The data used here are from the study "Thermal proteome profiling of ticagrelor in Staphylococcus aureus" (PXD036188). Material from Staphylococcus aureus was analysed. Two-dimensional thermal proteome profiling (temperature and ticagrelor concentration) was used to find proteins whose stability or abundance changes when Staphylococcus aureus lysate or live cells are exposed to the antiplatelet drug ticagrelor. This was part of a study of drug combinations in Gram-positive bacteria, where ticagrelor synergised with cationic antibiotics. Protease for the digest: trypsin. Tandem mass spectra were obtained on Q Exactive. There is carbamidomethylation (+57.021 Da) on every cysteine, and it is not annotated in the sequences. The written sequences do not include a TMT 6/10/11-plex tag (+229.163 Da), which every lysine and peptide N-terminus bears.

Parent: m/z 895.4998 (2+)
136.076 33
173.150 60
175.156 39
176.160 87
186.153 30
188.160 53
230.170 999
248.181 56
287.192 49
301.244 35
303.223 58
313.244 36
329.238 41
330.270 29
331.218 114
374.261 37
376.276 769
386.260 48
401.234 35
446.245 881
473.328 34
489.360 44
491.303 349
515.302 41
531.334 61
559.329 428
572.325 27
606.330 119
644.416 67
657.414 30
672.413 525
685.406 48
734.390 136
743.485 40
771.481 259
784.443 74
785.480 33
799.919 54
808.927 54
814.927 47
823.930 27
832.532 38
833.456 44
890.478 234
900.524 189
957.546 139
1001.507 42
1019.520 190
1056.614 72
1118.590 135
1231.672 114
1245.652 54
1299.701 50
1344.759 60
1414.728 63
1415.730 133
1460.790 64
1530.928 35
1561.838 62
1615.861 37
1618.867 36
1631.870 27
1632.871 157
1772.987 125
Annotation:
* 376.276 = y1
* 491.303 = y2
* 606.330 = y3
* 734.390 = y4
* 833.456 = y5
* 890.478 = y6
* 1019.520 = y7
* 1118.590 = y8
* 1231.672 = y9
* 1344.759 = y10
* 331.218 = b1
* 446.245 = b2
* 559.329 = b3
* 672.413 = b4
* 771.481 = b5
* 900.524 = b6
* 957.546 = b7
* 1056.614 = b8
* 1299.701 = b10
* 1414.728 = b11
* 1001.507 = y7-H2O
* 303.223 = a1
* 531.334 = a3
* 644.416 = a4
* 743.485 = a5
* 230.170 = intact tag
Best match: TDILVEGVQDDK, probability 0.99
Formula: C72[13C]8H134N16[15N]2O27 | Monoisotopic mass: 1788.9875 Da | Matched intensity: 76% | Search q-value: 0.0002 | Protein: ATP-dependent helicase (dnaQ, A0A068DYF6) | Location: 261-272 | Protein's organism: Staphylococcus aureus | Precursor neutral mass: 1788.985 Da